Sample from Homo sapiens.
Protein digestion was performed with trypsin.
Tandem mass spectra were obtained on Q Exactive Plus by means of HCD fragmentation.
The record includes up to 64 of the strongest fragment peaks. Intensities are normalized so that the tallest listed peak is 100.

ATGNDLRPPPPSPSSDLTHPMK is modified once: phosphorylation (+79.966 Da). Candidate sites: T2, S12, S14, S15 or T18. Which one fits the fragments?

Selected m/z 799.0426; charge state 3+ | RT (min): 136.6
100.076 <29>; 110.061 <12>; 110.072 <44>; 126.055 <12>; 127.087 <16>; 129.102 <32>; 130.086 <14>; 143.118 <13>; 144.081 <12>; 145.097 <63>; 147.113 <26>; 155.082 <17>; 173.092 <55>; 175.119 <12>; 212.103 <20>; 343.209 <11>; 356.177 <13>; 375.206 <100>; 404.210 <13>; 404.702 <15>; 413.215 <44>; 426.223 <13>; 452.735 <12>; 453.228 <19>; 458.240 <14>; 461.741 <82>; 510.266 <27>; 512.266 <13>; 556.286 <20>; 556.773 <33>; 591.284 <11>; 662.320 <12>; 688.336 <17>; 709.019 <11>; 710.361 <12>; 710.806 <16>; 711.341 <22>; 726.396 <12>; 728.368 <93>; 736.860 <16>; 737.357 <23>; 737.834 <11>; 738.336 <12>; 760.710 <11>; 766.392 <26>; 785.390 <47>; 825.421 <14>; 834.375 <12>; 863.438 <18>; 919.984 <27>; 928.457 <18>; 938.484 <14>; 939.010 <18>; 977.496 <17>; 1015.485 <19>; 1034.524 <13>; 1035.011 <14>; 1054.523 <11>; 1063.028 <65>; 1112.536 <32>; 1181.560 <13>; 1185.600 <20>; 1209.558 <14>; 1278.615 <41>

The modification must be on S12, not on S14, to fit y10^2 at 556.773, y9 at 1015.485 and y10 at 1112.536. Compatible with y10^2 at 556.773, y9 at 1015.485 and y10 at 1112.536: S12. Not compatible: S15. Judged by y10^2 at 556.773, y9 at 1015.485 and y10 at 1112.536, the fit is to S12 and not to T18. Modified at S12: ATGNDLRPPPPS[+79.9663]PSSDLTHPMK.

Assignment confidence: near certain, 99%
Annotated peaks:
imm. H	110.072
y1-H2O	129.102
y1-NH3	130.086
a2	145.097
y1	147.113
b2-H2O	155.082
b2	173.092
b3-H2O	212.103
b7-NH3^2	356.177
y3	375.206
b8-H2O^2	404.210
b8-NH3^2	404.702
b8^2	413.215
b9-H2O^2	452.735
b9-NH3^2	453.228
b9^2	461.741
b10^2	510.266
y4	512.266
y10^2	556.773
y11-H3PO4^2	591.284
y13-H3PO4^2	688.336
b7-H2O	710.361
b7-NH3	711.341
y6	726.396
b7	728.368
y14-H3PO4^2	736.860
y14-H3PO4^2 M+1	737.357
y15-H3PO4^2	785.390
b8	825.421
y15^2	834.375
y16-H3PO4^2	863.438
y17-H3PO4^2	919.984
y8	928.457
y18-H3PO4^2	977.496
y9	1015.485
y19-H3PO4^2	1034.524
y20-H3PO4^2	1063.028
y10	1112.536
y11-H3PO4	1181.560
b12-H3PO4	1185.600
y12-H3PO4	1278.615